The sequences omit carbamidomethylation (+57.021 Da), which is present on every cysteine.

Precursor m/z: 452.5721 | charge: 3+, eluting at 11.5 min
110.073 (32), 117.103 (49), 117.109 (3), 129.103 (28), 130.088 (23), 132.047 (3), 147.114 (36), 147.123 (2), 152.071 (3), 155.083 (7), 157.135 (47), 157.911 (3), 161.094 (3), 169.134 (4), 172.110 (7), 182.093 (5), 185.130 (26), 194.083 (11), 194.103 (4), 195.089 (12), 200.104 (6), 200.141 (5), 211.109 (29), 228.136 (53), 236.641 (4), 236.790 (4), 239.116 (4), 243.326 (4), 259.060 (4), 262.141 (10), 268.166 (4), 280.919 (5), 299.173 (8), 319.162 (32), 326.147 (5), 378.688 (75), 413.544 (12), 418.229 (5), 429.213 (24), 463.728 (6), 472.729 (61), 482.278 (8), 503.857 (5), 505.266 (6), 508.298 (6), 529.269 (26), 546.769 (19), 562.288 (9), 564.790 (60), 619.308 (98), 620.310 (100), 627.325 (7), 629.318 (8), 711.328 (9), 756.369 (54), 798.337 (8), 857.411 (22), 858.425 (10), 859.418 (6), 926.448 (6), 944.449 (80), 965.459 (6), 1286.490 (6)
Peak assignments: 147.114 = y1+; 262.141 = y2+; 319.162 = y3+; 418.229 = y4+; 505.266 = y5+; 562.288 = y6+; 619.308 = y7+; 756.369 = y8+; 378.688 = y8++; 857.411 = y9+; 429.213 = y9++; 944.449 = y10+; 472.729 = y10++; 529.269 = y11++; 564.790 = y12++; 228.136 = b2+; 299.173 = b3+; 129.103 = y1-H2O+; 130.088 = y1-NH3+; 463.728 = y10-H2O++; 620.310 = y13-NH3++; 211.109 = b2-NH3+; 200.141 = a2+; 157.135 = int. AI-CO; 172.110 = int. QA-CO; 185.130 = int. AI; 195.089 = int. HG; 200.104 = int. QA; 239.116 = int. TH; 326.147 = int. STH; 110.073 = Imm-H
Best candidate: VQAISTHGGSVGDK, 99%
Modifications: none; Elemental formula: C56H94N18O21; Explained intensity: 81%; Measured neutral mass: 1354.694 Da

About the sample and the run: organism=Homo sapiens. These are HCD spectra.